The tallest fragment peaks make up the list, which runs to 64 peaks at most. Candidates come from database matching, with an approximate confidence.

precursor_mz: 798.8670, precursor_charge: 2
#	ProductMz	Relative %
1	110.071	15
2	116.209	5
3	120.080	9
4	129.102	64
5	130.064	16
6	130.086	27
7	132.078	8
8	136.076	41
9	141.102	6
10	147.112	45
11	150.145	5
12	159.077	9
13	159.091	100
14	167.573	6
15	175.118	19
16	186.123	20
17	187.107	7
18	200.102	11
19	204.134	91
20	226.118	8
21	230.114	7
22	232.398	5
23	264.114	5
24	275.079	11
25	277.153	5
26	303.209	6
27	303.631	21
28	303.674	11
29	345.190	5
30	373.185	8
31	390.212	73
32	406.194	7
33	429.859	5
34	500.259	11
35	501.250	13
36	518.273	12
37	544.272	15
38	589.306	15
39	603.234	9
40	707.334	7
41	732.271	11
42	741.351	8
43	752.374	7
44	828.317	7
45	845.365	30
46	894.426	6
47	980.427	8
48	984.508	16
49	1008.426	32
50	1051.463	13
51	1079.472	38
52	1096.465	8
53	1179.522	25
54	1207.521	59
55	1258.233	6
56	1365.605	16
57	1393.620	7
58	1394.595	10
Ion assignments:
- 147.112: y(1)
- 204.134: y(2)
- 390.212: y(3)
- 518.273: y(4)
- 589.306: y(5)
- 752.374: y(6)
- 741.351: y(12)++
- 603.234: b(5)
- 732.271: b(6)
- 845.365: b(7)
- 1008.426: b(8)
- 1079.472: b(9)
- 1207.521: b(10)
- 1393.620: b(11)
- 129.102: y(1)-H2O
- 130.086: y(1)-NH3
- 186.123: y(2)-H2O
- 187.107: y(2)-NH3
- 373.185: y(3)-NH3
- 500.259: y(4)-H2O
- 501.250: y(4)-NH3
- 980.427: a(8)
- 1051.463: a(9)
- 1179.522: a(10)
- 1365.605: a(11)
- 200.102: int. AQ
- 277.153: int. LY
- 406.194: int. ELY
- 136.076: Imm-Y
- 159.091: Imm-W
ID: DSERDELYAQWGK
Estimated confidence: 0.99
Not ruled out: nothing close
Mods: none
Elemental formula: C69H101N19O25
Theoretical neutral mass: 1595.7216 Da
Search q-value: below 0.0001
Protein's organism: Homo sapiens
Precursor neutral mass: 1595.719 Da

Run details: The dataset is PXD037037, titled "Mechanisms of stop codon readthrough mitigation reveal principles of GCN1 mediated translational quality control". Species in the dataset: Caenorhabditis elegans and Homo sapiens. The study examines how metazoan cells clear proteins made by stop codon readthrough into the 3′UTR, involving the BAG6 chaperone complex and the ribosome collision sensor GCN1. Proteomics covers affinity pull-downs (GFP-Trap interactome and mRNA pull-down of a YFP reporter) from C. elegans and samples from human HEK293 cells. The sample was digested using trypsin. Acquisition details: instrument Q Exactive HF, fragmentation HCD.